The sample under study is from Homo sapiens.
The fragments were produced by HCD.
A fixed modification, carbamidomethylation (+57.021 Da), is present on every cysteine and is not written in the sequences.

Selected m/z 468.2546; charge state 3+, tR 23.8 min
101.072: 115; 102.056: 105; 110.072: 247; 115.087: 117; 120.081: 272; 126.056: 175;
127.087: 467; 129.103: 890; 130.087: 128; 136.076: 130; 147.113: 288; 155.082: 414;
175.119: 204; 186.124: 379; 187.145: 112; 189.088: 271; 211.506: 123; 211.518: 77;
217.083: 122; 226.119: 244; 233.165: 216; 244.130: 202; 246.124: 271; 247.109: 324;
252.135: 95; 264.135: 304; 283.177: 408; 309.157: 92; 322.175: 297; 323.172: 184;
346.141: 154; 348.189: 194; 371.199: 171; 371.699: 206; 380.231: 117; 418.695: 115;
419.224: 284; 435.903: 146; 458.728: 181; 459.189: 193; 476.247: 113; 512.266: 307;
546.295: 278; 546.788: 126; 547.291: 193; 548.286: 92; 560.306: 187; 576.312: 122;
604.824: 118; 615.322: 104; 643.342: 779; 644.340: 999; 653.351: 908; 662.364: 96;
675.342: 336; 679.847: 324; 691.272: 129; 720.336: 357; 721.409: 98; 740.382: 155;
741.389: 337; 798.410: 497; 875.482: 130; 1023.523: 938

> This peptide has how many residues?
15 residues.

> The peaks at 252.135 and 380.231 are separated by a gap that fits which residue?
Gap 128.096: lysine (K), residue mass 128.095.

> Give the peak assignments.
147.113,y1
348.189,y4
476.247,y5
644.340,y7
741.389,y8
371.199,y8 2+
798.410,y9
1023.523,y11
512.266,y11 2+
576.312,y12 2+
604.824,y13 2+
653.351,y14 2+
435.903,y14 3+
252.135,b3
380.231,b4
662.364,b7
129.103,y1-H2O
130.087,y1-NH3
323.172,b7-NH3 2+
371.699,b8-NH3 2+
548.286,b12-NH3 2+
283.177,PGK internal
101.072,immonium Q

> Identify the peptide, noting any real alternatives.
1) PPGKPQGPPAQGGSK (secure, 99%)